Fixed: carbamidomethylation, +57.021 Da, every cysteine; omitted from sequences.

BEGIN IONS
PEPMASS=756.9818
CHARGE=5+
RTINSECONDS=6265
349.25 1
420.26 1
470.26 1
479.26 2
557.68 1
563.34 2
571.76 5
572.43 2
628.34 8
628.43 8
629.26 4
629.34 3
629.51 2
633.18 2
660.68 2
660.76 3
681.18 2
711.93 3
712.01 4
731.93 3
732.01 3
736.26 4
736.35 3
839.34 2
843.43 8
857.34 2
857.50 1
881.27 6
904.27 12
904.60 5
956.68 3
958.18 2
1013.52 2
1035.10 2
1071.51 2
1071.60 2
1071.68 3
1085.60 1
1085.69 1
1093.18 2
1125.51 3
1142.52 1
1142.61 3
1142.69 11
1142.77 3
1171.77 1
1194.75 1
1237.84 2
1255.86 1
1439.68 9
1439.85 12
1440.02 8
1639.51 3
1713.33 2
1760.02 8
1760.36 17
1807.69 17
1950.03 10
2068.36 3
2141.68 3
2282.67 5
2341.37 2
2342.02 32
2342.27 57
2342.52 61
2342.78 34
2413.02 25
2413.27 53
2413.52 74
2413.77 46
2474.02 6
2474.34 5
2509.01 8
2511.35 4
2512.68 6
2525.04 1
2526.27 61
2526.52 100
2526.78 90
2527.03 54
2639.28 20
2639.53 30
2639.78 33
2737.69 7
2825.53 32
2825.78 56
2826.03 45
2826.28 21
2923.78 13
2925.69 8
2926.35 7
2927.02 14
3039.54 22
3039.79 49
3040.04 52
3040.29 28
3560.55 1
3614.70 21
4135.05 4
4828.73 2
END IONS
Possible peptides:
- KEENQIDVDALIAFQAEVEHEQELKDQEELLK, high, 90%
Backbone bonds with an ion: 8 of 31
From protein: Transcription termination/antitermination protein NusA (nusA, A0AAE2EJ23)
Order not shown by the fragments: K1-I6, F14-K32
Marked peaks: y21 (2526.52), y20 (2413.52), y19 (2342.52), y24 (2825.78), y26 (3039.79), y22 (2639.78), y23+++ (904.27), b13 (1439.85), b10 (1142.69), b11++ (628.34), b10++ (571.76), b8 (956.68), b9 (1071.68), b10-NH3 (1125.51), b11-H2O (1237.84), b7 (857.50), b11 (1255.86)

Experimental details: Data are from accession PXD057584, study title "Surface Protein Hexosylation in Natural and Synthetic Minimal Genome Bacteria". Organisms in this study: Mycoplasmoides genitalium G37 and Mycoplasma mycoides subsp. capri str. GM12. Conditions of this sample: strain: JCVI-Syn3A; material: membrane-enriched cell fraction; genotype: synthetic minimal genome; medium: SP4 medium with 3 mg/mL maltose; time: stationary phase; extract: trypsin/Lys-C digest, C18 cleanup. Digestion was done with trypsin. Spectra were acquired on LTQ Orbitrap Velos Pro. Fragment masses are of low resolution, good to about 0.5 m/z.